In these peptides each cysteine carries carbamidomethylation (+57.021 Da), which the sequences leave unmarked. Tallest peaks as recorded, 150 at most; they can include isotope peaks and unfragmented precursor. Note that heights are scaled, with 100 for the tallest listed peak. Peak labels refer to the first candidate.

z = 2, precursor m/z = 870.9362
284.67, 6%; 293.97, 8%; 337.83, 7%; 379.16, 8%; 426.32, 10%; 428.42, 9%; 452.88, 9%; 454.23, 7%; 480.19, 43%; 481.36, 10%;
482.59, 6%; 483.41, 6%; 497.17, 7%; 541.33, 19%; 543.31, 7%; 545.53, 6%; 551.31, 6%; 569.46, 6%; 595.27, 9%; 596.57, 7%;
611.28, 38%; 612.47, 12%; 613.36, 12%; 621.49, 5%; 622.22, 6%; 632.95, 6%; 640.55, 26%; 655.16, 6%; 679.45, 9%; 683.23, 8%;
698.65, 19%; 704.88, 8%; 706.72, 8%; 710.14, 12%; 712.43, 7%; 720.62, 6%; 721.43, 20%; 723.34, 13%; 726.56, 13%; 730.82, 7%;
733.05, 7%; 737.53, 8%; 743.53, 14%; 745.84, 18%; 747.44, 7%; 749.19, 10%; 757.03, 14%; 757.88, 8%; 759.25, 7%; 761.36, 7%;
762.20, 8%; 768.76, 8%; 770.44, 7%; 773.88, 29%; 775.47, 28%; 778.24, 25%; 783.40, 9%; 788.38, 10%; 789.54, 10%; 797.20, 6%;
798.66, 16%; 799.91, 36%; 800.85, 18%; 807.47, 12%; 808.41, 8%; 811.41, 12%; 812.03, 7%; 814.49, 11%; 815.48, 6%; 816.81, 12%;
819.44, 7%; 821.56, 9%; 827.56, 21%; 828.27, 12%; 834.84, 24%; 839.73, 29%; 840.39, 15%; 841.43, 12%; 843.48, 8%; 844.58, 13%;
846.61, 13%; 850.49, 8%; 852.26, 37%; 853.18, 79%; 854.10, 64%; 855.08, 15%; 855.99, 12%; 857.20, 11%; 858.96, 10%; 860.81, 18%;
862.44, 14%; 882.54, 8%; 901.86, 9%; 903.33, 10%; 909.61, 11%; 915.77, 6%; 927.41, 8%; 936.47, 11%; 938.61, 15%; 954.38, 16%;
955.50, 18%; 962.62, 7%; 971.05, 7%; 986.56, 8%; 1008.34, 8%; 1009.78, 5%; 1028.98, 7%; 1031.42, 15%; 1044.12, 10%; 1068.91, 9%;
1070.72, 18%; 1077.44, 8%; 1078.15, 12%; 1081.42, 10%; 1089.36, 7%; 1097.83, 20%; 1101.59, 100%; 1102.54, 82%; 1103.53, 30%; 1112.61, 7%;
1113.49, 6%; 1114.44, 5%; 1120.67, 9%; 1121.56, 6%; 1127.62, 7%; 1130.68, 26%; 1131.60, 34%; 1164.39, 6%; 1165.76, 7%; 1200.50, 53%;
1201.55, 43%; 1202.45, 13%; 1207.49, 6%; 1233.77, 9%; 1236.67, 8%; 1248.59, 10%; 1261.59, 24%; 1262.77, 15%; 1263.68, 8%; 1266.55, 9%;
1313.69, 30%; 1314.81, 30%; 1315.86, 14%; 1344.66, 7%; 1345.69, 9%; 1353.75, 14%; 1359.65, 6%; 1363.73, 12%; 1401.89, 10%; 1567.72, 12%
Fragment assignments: 379.16 (y3 +GFR) | 480.19 (y4 +T) | 611.28 (y5 +M) | 954.38 (y8 +DEV) | 1101.59 (y9 +F) | 551.31 (y9^2+) | 1200.50 (y10 +V) | 1313.69 (y11 +L) | 428.42 (b5) | 541.33 (b6 +L) | 640.55 (b7 +V) | 1031.42 (b10 +FDE) | 1130.68 (b11 +V) | 1261.59 (b12 +M) | 936.47 (y8-H2O) | 1112.61 (b11-H2O) | 1344.66 (b13-H2O) | 481.36 (y4 13C) | 1102.54 (y9 13C) | 1113.49 (b11-H2O 13C) | 1201.55 (y10 13C) | 1262.77 (b12 13C) | 1314.81 (y11 13C)
Ranking:
1. ADGALLVFDEVMTGFR [99%]
Chemical formula: C78H121N19O24S; Monoisotopic mass: 1739.8553 Da; Share of listed intensity explained: 29%; Protein match: glutamate-1-semialdehyde 2,1-aminomutase (KP509_01G045800, A0A8T2VKA4); Measured neutral mass: 1739.858 Da; Stretches of unproven order: A1-L5, D9-E10, G14-R16

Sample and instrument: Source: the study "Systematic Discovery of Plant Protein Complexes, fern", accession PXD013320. The sample analysed here came from Ceratopteris richardii. Sample details: run type: fraction series; material: frond extract; extract: native extract, size exclusion chromatography. Proteolysis was carried out with trypsin. The data come from Orbitrap Fusion. Low-resolution MS/MS; allow 0.5 m/z on fragment masses.